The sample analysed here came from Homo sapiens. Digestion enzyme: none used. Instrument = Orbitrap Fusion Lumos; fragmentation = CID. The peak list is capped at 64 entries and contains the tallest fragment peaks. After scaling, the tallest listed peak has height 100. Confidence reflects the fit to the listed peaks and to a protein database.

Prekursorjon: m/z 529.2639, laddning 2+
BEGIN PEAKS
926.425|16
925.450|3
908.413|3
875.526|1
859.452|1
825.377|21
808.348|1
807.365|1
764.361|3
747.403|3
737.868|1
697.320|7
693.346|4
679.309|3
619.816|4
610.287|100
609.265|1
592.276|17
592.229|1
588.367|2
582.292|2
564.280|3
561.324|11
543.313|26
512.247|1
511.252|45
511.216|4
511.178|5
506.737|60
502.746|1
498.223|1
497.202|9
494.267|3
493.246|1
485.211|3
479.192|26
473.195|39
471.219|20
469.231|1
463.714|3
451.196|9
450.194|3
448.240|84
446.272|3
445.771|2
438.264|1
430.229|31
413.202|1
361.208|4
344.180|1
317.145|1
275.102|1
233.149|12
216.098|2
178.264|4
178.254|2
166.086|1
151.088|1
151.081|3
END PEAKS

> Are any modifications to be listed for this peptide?
The answer is no.

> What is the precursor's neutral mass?
1056.513 Da, from (m/z − 1.00728) × 2.

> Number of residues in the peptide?
Length: 9 residues.

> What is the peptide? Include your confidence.
- EYGFISQTL | near certain

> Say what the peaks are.
216.098 is SQ internal, 233.149 is y2, 275.102 is b2-H2O, 317.145 is SQT internal, 344.180 is y3-NH3, 361.208 is y3, 430.229 is y4-H2O, 448.240 is y4, 479.192 is b4-H2O, 497.202 is b4, 543.313 is y5-H2O, 561.324 is y5, 582.292 is a5, 592.276 is b5-H2O, 610.287 is b5, 679.309 is b6-H2O, 697.320 is b6, 747.403 is y7-H2O, 807.365 is b7-H2O, 808.348 is b7-NH3, 825.377 is b7, 908.413 is b8-H2O, 926.425 is b8

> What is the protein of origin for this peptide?
Transmembrane and coiled-coil domain protein 3 (TMCC3, Q9ULS5), residues 318 to 326.

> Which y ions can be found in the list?
y2, y3, y4 and y5.

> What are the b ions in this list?
b4, b5, b6, b7 and b8.